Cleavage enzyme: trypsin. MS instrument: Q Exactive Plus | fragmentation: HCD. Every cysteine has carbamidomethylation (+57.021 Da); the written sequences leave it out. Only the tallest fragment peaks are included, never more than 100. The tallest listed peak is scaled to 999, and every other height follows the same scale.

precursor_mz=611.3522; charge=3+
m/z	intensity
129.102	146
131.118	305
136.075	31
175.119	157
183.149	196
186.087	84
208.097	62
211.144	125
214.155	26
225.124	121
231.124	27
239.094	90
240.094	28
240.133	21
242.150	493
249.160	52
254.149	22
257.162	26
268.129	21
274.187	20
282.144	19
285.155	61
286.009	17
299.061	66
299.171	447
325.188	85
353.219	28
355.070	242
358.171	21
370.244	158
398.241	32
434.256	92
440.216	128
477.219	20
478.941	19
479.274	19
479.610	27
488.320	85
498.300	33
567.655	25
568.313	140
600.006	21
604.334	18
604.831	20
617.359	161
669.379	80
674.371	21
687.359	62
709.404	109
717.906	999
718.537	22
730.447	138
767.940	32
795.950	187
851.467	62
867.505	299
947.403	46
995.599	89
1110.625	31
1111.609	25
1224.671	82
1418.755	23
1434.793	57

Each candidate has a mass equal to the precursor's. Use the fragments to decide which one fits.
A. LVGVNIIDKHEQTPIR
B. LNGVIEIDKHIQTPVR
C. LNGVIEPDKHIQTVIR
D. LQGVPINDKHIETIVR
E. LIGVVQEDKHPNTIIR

Choose D, LQGVPINDKHIETIVR. b and y ions matched to peaks: 1 for A, 3 for B, 3 for C, 18 for D and 1 for E.

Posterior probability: 0.99
Assignments: {"y1": 175.119, "int(PI-CO)": 183.149, "int(QG)": 186.087, "int(PI)": 211.144, "a2": 214.155, "b2-NH3": 225.124, "b2": 242.150, "int(GVP)": 254.149, "y2-NH3": 257.162, "y2": 274.187, "b3-NH3": 282.144, "int(QGV)": 285.155, "b3": 299.171, "int(PIN)": 325.188, "int(NDK)": 358.171, "y3-NH3": 370.244, "b4": 398.241, "y7++": 434.256, "int(PIND)": 440.216, "y4": 488.320, "y8++": 498.300, "int(PINDK)": 568.313, "y5": 617.359, "y11++": 669.379, "y12++": 717.906, "y6": 730.447, "y14++": 795.950, "y15-NH3++": 851.467, "y7": 867.505, "y8": 995.599, "y9": 1110.625, "y10": 1224.671, "y12": 1434.793}